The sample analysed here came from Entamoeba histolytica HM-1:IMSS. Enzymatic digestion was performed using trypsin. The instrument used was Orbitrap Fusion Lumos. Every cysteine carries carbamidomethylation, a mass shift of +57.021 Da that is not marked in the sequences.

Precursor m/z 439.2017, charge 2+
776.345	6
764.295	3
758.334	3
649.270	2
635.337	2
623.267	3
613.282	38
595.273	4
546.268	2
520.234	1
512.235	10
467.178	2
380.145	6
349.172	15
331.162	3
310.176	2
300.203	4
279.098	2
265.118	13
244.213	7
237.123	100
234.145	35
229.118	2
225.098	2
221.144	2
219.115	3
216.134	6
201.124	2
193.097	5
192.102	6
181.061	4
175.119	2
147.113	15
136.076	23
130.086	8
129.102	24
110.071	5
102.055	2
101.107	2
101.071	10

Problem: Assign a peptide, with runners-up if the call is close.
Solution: TYTYDSK
ID confidence: very high, 99%
Other possibilities: nothing close

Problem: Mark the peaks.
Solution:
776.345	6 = y6
764.295	3 = unassigned
758.334	3 = y6-H2O
649.270	2 = unassigned
635.337	2 = unassigned
623.267	3 = unassigned
613.282	38 = y5
595.273	4 = y5-H2O
546.268	2 = unassigned
520.234	1 = unassigned
512.235	10 = y4
467.178	2 = int TYDS
380.145	6 = int TYD
349.172	15 = y3
331.162	3 = y3-H2O
310.176	2 = unassigned
300.203	4 = unassigned
279.098	2 = int YD
265.118	13 = b2
244.213	7 = unassigned
237.123	100 = a2
234.145	35 = y2
229.118	2 = unassigned
225.098	2 = unassigned
221.144	2 = unassigned
219.115	3 = unassigned
216.134	6 = y2-H2O
201.124	2 = unassigned
193.097	5 = unassigned
192.102	6 = unassigned
181.061	4 = unassigned
175.119	2 = unassigned
147.113	15 = y1
136.076	23 = Imm-Y
130.086	8 = y1-NH3
129.102	24 = y1-H2O
110.071	5 = unassigned
102.055	2 = unassigned
101.107	2 = Imm-K
101.071	10 = unassigned

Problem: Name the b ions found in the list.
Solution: b2.

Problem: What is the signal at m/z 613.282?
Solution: Ion y5 is the peak at m/z 613.282: the last 5 residues (TYDSK), charge 1+.